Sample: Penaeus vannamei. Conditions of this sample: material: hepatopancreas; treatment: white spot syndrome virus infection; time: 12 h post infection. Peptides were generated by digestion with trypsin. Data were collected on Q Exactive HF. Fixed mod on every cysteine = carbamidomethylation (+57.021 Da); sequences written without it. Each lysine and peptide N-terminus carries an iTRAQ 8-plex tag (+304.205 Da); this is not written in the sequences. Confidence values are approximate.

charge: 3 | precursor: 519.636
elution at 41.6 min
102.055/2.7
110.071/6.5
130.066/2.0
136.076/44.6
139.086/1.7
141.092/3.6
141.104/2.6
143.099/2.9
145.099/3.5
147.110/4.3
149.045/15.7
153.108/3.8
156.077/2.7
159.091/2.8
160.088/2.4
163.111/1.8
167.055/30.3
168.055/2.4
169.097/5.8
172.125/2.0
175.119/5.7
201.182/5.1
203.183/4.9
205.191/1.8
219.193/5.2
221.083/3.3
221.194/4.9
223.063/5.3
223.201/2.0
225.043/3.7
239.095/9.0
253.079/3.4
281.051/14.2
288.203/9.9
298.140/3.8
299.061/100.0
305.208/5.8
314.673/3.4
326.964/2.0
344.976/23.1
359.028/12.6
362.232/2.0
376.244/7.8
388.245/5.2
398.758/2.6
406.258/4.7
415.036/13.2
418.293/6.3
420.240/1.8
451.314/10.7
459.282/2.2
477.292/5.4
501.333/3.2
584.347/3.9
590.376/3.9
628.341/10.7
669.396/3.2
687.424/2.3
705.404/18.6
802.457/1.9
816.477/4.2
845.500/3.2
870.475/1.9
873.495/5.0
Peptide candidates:
- TLPAELPQDLR	medium
Matched peaks:
102.055/2.7 "immonium E"
110.071/6.5 "?"
130.066/2.0 "?"
136.076/44.6 "?"
139.086/1.7 "?"
141.092/3.6 "?"
141.104/2.6 "?"
143.099/2.9 "?"
145.099/3.5 "?"
147.110/4.3 "?"
149.045/15.7 "?"
153.108/3.8 "?"
156.077/2.7 "?"
159.091/2.8 "?"
160.088/2.4 "?"
163.111/1.8 "?"
167.055/30.3 "?"
168.055/2.4 "?"
169.097/5.8 "?"
172.125/2.0 "?"
175.119/5.7 "y(1)"
201.182/5.1 "?"
203.183/4.9 "?"
205.191/1.8 "?"
219.193/5.2 "?"
221.083/3.3 "?"
221.194/4.9 "?"
223.063/5.3 "?"
223.201/2.0 "?"
225.043/3.7 "?"
239.095/9.0 "?"
253.079/3.4 "?"
281.051/14.2 "?"
288.203/9.9 "y(2)"
298.140/3.8 "?"
299.061/100.0 "?"
305.208/5.8 "?"
314.673/3.4 "y(5)^2"
326.964/2.0 "?"
344.976/23.1 "?"
359.028/12.6 "?"
362.232/2.0 "?"
376.244/7.8 "?"
388.245/5.2 "?"
398.758/2.6 "?"
406.258/4.7 "b(1)"
415.036/13.2 "?"
418.293/6.3 "?"
420.240/1.8 "?"
451.314/10.7 "?"
459.282/2.2 "?"
477.292/5.4 "?"
501.333/3.2 "b(2)-H2O"
584.347/3.9 "?"
590.376/3.9 "?"
628.341/10.7 "y(5)"
669.396/3.2 "?"
687.424/2.3 "?"
705.404/18.6 "?"
802.457/1.9 "?"
816.477/4.2 "b(5)"
845.500/3.2 "?"
870.475/1.9 "y(7)"
873.495/5.0 "?"